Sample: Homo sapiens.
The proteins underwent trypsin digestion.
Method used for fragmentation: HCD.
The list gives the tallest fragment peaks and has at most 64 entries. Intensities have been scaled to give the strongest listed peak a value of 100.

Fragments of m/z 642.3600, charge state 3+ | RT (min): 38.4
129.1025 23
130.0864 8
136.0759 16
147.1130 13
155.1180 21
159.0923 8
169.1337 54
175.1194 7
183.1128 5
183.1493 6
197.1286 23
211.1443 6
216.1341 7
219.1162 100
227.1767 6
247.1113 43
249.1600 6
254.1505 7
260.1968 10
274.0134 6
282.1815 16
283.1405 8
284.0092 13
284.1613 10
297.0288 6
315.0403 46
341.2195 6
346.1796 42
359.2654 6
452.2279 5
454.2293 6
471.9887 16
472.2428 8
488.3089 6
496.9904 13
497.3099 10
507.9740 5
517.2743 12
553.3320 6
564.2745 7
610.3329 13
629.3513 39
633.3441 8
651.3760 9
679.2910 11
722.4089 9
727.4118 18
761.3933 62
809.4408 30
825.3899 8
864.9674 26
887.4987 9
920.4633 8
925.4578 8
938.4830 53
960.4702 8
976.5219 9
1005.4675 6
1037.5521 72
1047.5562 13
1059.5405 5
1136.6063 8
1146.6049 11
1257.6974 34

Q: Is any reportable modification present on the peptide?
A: No, nothing to report.

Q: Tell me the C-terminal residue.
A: Arginine (R)

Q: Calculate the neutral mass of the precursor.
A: M = (m/z − 1.00728) × 3 = 1924.058 Da.

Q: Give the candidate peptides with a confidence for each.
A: PVSSTPVPIASKPFPTSGR
Probability: 0.90

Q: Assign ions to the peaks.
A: {"169.1337": "a2", "175.1194": "y1", "197.1286": "b2", "282.1815": "int(PIA)", "284.1613": "b3", "454.2293": "b5-18", "472.2428": "b5", "497.3099": "int(PIASK)", "517.2743": "y5", "629.3513": "y12(2+)", "727.4118": "y14(2+)", "761.3933": "y7", "864.9674": "y17(2+)", "976.5219": "y9", "1047.5562": "y10", "1257.6974": "y12"}

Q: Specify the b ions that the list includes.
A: b2, b3 and b5.